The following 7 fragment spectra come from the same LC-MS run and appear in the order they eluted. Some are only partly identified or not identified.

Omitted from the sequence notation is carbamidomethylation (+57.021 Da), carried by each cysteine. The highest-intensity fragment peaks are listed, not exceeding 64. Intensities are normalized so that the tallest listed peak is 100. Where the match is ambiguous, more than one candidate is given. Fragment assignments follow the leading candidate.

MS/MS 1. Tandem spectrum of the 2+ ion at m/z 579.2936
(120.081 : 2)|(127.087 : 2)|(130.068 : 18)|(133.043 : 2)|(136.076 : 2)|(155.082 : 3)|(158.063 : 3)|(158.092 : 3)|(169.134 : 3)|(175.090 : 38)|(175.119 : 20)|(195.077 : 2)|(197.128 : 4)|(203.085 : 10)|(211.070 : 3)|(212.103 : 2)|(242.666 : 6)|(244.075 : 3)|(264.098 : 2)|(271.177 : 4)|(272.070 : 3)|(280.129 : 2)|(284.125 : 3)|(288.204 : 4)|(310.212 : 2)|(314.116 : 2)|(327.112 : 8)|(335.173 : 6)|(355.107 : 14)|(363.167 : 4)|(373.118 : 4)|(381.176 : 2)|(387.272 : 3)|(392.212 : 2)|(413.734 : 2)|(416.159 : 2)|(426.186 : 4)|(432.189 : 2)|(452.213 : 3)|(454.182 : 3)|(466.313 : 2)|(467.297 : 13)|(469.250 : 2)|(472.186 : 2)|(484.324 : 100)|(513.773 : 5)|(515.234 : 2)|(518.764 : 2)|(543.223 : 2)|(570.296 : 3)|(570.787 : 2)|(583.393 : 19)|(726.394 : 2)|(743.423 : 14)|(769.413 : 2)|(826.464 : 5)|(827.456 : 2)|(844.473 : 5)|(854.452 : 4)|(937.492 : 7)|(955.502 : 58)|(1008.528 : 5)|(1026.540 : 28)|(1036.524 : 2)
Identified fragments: 175.119 = y1 +R | 288.204 = y2 +L | 387.272 = y3 +V | 484.324 = y4 +P | 583.393 = y5 +V | 743.423 = y6 +C | 844.473 = y7 +T | 955.502 = y8 +E[Dehydrated] | 1026.540 = y9 +A | 513.773 = y9++ | 203.085 = b2 +MA | 314.116 = b3 +E[Dehydrated] | 158.092 = y1-NH3 | 271.177 = y2-NH3 | 466.313 = y4-H2O | 467.297 = y4-NH3 | 726.394 = y6-NH3 | 826.464 = y7-H2O | 413.734 = y7-H2O++ | 937.492 = y8-H2O | 469.250 = y8-H2O++ | 1008.528 = y9-H2O | 175.090 = a2 | 169.134 = internal VP-CO | 197.128 = internal VP | 284.125 = internal AE[Dehydrated]T | 310.212 = internal PVL | 355.107 = internal E[Dehydrated]TC-H2O | 373.118 = internal E[Dehydrated]TC | 472.186 = internal E[Dehydrated]TCV | 133.043 = imm. C(cam)
Rank 1: MAE[Dehydrated]TCVPVLR 75% or MAET[Dehydrated]CVPVLR 15%

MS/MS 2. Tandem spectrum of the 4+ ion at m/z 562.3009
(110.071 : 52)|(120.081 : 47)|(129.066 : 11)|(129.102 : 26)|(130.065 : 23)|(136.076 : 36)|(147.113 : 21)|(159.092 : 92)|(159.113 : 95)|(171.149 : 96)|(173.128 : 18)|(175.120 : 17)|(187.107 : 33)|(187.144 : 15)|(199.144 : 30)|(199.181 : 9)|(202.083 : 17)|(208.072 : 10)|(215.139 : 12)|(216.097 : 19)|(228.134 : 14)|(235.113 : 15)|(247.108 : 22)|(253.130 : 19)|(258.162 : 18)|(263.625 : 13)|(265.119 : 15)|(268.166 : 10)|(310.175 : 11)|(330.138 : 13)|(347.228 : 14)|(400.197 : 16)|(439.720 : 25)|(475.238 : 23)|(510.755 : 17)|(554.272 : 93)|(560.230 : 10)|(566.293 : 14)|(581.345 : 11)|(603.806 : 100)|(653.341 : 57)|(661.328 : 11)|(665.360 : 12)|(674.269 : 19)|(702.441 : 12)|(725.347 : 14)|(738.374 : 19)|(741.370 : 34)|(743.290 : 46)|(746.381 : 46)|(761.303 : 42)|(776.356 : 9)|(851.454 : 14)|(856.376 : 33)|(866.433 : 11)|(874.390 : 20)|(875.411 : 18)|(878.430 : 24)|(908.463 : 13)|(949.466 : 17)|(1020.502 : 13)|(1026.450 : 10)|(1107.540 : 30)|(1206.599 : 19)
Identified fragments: 147.113 = y1 +K | 310.175 = y2 +Y | 738.374 = y6 | 851.454 = y7 +L | 725.347 = y11++ | 199.144 = b2 +VV | 129.102 = y1-H2O | 866.433 = y14-NH3++ | 268.166 = b3-H2O | 746.381 = b13-NH3++ | 171.149 = a2 | 110.071 = imm. H | 136.076 = imm. Y | 159.092 = imm. W
Rank 1: VVSVLTVVHQDW[Dioxidation]LNGKEYK 35%

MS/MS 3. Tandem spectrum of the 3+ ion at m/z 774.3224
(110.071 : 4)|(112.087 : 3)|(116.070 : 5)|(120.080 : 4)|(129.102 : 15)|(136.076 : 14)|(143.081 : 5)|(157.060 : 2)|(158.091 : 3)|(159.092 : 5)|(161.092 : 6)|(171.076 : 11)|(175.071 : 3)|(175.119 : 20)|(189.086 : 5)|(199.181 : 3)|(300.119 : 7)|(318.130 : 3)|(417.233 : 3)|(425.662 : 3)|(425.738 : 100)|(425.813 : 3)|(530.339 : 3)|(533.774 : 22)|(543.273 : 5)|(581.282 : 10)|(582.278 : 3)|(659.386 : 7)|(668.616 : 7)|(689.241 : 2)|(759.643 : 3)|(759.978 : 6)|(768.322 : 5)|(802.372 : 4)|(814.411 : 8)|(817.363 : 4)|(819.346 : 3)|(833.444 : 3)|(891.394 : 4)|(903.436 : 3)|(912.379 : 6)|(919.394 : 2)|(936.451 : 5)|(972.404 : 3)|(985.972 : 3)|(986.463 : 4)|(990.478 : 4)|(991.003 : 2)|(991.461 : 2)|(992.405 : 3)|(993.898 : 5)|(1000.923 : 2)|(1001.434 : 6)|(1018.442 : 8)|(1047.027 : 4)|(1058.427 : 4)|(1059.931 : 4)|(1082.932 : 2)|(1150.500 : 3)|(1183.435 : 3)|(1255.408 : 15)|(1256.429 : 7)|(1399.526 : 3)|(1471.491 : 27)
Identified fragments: 175.119 = y1 +R | 581.282 = y4 +GWY | 425.738 = y6++ +LR | 533.774 = y8++ +TD | 668.616 = y16+++ | 189.086 = b2 +ST | 318.130 = b3 +E | 689.241 = b6 +YGE[Cation:Na] | 1255.408 = b11 | 1471.491 = b13 +TD | 992.405 = b17++ | 158.091 = y1-NH3 | 833.444 = y6-NH3 | 582.278 = y9-H2O++ | 912.379 = y15-NH3++ | 993.898 = y16-NH3++ | 1058.427 = y17-NH3++ | 171.076 = b2-H2O | 300.119 = b3-H2O | 161.092 = a2 | 768.322 = parent-H2O+++ | 112.087 = imm. R-NH3 | 136.076 = imm. Y | 159.092 = imm. W
Rank 1: STEYGEGYACDTDLRGWYR + a sodium ion in place of a proton (+21.982 Da) (site open) 40%

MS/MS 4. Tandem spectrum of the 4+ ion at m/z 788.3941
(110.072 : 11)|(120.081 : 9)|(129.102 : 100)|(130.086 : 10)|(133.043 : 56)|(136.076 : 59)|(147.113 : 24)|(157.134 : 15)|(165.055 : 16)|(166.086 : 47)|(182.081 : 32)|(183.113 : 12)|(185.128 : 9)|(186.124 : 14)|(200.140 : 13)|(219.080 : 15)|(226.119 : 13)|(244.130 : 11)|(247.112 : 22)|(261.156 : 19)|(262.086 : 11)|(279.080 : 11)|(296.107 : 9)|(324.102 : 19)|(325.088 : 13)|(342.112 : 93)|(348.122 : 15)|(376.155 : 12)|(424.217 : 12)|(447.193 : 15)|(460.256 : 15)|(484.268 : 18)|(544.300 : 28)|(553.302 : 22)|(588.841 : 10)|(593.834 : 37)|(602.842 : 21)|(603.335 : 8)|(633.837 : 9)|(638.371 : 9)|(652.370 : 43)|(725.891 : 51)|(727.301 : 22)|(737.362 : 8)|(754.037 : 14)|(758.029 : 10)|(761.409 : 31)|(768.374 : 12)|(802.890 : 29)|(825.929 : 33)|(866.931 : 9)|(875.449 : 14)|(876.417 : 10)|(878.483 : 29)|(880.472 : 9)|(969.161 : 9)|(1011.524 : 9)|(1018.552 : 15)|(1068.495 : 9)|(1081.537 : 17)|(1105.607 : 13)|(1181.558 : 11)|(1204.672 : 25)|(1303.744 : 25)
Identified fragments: 147.113 = y1 +K | 261.156 = y2 +N | 424.217 = y3 +Y | 878.483 = y7 | 802.890 = y13++ | 866.931 = y14++ +K | 1081.537 = y19++ | 247.112 = b2 +VM[Oxidation] | 376.155 = b3 +E | 758.029 = b20+++ | 129.102 = y1-H2O | 130.086 = y1-NH3 | 244.130 = y2-NH3 | 183.113 = b2-CH4SO | 136.076 = imm. Y
Rank 1: VM[Oxidation]ELEKEIAN[Deamidated]ATAKPEDRNDPMLLYNK selected as M+1 90%
Modified residues: oxidation on M2 and deamidation on N10; Formula: C135H221N35O47S2

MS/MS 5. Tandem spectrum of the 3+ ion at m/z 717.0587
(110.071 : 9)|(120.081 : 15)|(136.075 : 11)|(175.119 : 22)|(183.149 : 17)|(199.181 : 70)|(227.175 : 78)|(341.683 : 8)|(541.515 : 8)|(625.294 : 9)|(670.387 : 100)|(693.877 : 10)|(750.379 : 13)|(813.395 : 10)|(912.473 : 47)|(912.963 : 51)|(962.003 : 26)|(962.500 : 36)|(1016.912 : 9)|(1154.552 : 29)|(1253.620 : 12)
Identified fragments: 175.119 = y1 +R | 670.387 = y6 | 750.379 = y13++ | 912.473 = y16++ +PLN | 962.003 = y17++ +V | 227.175 = b2 +II | 199.181 = a2 | 962.500 = y17++ isotope
Rank 1: IIVPLNNREN[Deamidated]ISDPTSPLR 50% or IIVPLNN[Deamidated]RENISDPTSPLR 35%

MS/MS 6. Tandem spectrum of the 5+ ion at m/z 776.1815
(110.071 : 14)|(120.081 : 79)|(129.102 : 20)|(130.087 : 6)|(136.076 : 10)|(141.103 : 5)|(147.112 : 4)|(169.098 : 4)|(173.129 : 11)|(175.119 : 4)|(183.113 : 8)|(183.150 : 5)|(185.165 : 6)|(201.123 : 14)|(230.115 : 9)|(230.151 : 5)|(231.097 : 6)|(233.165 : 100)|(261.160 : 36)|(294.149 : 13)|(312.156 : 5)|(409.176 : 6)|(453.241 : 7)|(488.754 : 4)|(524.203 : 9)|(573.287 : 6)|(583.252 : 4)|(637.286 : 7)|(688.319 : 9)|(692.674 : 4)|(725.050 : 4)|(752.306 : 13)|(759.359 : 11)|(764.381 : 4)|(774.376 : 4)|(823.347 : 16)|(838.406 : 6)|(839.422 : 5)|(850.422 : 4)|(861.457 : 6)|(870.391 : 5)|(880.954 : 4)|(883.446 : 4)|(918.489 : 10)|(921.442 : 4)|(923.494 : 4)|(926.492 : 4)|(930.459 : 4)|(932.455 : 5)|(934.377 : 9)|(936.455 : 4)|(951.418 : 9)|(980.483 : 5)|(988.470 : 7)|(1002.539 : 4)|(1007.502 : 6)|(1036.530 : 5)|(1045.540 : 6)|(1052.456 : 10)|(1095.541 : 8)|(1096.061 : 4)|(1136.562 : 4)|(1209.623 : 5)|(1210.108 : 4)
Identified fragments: 147.112 = y1 +K | 294.149 = y2 +M[Oxidation] | 409.176 = y3 +D | 524.203 = y4 +D | 637.286 = y5 +I | 752.306 = y6 +D | 823.347 = y7 +A | 951.418 = y8 +Q | 1052.456 = y9 +T | 261.160 = b2 +FI | 129.102 = y1-H2O | 130.087 = y1-NH3 | 230.151 = y2-CH4SO | 573.287 = y5-CH4SO | 688.319 = y6-CH4SO | 934.377 = y8-NH3 | 233.165 = a2 | 141.103 = internal AP-CO | 169.098 = internal AP | 173.129 = internal VT-CO | 183.113 = internal VT-H2O | 201.123 = internal VT | 230.115 = internal TQ | 231.097 = internal TE | 110.071 = imm. H | 120.081 = imm. F | 136.076 = imm. Y
Rank 1: FIVTEAPQHGYLLN[Deamidated]LDKGNHSITQFTQADIDDM[Oxidation]K 35% or FIVTEAPQHGYLLNLDKGN[Deamidated]HSITQFTQADIDDM[Oxidation]K 30% or FIVTEAPQHGYLLNLDKGNHSITQ[Deamidated]FTQADIDDM[Oxidation]K 10% or FIVTEAPQ[Deamidated]HGYLLNLDKGNHSITQFTQADIDDM[Oxidation]K 10%

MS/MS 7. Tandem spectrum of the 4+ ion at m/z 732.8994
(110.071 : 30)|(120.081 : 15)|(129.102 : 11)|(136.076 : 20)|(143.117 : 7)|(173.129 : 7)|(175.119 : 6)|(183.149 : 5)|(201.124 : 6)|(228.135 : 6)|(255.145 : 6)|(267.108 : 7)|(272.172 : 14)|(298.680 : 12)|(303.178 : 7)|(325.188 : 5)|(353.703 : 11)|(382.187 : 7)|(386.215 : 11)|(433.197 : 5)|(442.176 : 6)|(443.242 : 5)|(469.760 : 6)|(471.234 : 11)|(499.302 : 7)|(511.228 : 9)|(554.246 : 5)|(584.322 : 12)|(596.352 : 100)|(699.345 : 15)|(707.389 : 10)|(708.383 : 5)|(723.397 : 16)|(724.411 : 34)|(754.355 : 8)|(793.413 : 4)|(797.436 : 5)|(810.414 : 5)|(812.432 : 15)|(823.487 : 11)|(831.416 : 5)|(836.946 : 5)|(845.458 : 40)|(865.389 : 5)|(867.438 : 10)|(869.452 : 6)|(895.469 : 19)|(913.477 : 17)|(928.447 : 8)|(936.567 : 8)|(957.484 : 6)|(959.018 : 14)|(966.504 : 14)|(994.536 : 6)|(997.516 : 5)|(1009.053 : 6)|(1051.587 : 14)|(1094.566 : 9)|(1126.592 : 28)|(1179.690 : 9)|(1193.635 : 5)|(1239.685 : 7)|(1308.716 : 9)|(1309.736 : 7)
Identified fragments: 175.119 = y1 +R | 272.172 = y2 +P | 386.215 = y3 +N | 499.302 = y4 +I | 596.352 = y5 +P | 298.680 = y5++ | 724.411 = y6 +Q | 823.487 = y7 +V | 936.567 = y8 +L | 1051.587 = y9 +D | 1179.690 = y10 +K | 1308.716 = y11 +E | 723.397 = y12++ +H | 845.458 = y14++ +PF | 959.018 = y17++ +GGI | 471.234 = b4 | 584.322 = b5 +L | 699.345 = b6 +N[Deamidated] | 812.432 = b7 +L | 913.477 = b8 +T | 1126.592 = b11 +VGG | 1239.685 = b12 +I | 255.145 = y2-NH3 | 707.389 = y6-NH3 | 836.946 = y14-NH3++ | 895.469 = b8-H2O | 994.536 = b9-H2O | 1094.566 = b20-NH3++ | 143.117 = a2 | 443.242 = a4 | 173.129 = internal TV-CO | 201.124 = internal TV | 228.135 = internal VQ | 267.108 = internal HE | 325.188 = internal VQP | 382.187 = internal PFH | 511.228 = internal PFHE | 754.355 = internal PFHEKD | 110.071 = imm. H | 120.081 = imm. F | 136.076 = imm. Y
Rank 1: GLYHLN[Deamidated]LTVGGIPFHEKDLVQPINPR 99%
Modified residues: deamidation on N6; Formula: C135H210N36O37; Mass error: +0.9 ppm

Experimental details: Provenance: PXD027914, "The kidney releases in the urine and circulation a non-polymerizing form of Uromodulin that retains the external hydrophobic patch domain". The sample is from Homo sapiens. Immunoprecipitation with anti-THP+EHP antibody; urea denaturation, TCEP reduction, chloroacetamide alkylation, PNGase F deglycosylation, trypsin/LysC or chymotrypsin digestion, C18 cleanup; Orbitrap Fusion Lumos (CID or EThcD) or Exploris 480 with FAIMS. Experimental condition: material: urine; method: Orbitrap Exploris 480, FAIMS 3 compensation voltages, 180 min gradient. Protein cleavage by trypsin. Fragmentation | HCD.